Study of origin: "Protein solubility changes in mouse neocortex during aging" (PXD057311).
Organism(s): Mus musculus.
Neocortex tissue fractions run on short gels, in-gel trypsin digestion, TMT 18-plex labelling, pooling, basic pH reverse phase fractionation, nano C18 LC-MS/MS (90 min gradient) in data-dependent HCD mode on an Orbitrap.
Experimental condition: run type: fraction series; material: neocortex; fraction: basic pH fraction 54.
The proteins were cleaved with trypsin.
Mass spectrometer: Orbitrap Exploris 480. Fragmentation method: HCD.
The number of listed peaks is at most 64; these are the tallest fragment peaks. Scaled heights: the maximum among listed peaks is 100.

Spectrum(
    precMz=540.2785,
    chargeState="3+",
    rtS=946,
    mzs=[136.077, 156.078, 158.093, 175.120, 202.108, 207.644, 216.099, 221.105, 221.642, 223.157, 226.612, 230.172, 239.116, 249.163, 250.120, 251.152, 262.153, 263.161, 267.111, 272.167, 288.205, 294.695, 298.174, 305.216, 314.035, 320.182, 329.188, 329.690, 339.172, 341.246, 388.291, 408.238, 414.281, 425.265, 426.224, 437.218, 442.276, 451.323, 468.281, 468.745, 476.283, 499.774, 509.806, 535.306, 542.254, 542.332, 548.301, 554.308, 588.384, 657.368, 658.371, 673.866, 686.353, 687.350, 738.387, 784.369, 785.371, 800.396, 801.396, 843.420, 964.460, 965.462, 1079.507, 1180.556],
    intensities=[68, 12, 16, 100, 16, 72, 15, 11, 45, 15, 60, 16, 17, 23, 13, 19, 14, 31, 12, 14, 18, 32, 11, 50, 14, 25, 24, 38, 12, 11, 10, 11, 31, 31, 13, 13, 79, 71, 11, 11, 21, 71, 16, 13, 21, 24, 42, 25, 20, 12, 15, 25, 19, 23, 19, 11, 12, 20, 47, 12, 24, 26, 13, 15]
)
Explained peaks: 175.120 y1 +R | 288.205 y2 +I | 425.265 y3 +H | 554.308 y4 +E | 442.276 b1 +(+304.21)-H | 221.642 b1++ | 272.167 b2++ +T | 657.368 b3 +N | 329.188 b3++ | 158.093 y1-NH3 | 408.238 y3-NH3 | 263.161 b2-H2O++ | 320.182 b3-H2O++ | 414.281 a1 | 136.077 imm Y | 305.216 intact tag
Best candidate: (+304.21)-HTNYNMEHIR
Probability: 99%
Modifications: a TMTpro tag on the N-terminus; Formula: C63[13C]7H108N20[15N]2O20S; Calculated mass: 1617.8006 Da; Matched intensity: 35%; Bonds covered: 7 of 9; Measured neutral mass: 1617.814 Da